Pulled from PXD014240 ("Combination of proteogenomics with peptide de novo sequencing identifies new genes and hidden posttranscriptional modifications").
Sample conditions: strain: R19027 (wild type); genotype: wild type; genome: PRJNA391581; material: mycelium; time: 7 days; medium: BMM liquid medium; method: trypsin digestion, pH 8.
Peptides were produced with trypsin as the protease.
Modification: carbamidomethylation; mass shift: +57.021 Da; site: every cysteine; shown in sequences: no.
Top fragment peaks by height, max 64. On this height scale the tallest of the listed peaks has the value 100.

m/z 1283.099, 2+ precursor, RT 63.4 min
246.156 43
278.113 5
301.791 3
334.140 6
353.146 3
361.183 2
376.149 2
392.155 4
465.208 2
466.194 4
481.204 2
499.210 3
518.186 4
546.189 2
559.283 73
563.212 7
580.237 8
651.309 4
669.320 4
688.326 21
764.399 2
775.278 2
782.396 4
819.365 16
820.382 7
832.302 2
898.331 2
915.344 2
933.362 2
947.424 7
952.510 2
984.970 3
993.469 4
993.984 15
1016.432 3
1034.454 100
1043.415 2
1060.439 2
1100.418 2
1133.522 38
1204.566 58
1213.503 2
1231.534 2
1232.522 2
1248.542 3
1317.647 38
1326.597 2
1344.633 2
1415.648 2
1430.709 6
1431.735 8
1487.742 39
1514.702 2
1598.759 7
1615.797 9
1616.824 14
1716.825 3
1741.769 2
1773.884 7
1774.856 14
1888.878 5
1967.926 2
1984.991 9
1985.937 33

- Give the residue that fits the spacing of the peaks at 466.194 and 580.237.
  Between the peaks lies a gap of 114.043, matching asparagine (N), for which the residue mass is 114.043.

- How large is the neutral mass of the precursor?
  That works out to 2564.183 Da: (m/z − 1.00728) × 2.

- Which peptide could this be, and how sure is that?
  STYNNPDGTQGLLAVSQMEPTDAR
ID confidence: secure

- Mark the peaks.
  246.156	y(2)
278.113	internal-YN
334.140	b(3)-H2O
361.183	y(3)
392.155	internal-YNN
466.194	b(4)
499.210	internal-PDGTQ
559.283	y(5)
563.212	b(5)-NH3
580.237	b(5)
688.326	y(6)
775.278	b(7)-NH3
819.365	y(7)
832.302	b(8)-NH3
933.362	b(9)-NH3
947.424	y(8)
984.970	y(19)-NH3²⁺
993.469	y(19)²⁺
1016.432	y(9)-H2O
1034.454	y(9)
1060.439	b(10)-H2O
1133.522	y(10)
1204.566	y(11)
1231.534	b(12)-NH3
1248.542	b(12)
1317.647	y(12)
1344.633	b(13)-NH3
1415.648	b(14)-NH3
1430.709	y(13)
1487.742	y(14)
1514.702	b(15)-NH3
1598.759	y(15)-NH3
1615.797	y(15)
1716.825	y(16)
1773.884	y(17)
1888.878	y(18)
1967.926	y(19)-H2O
1985.937	y(19)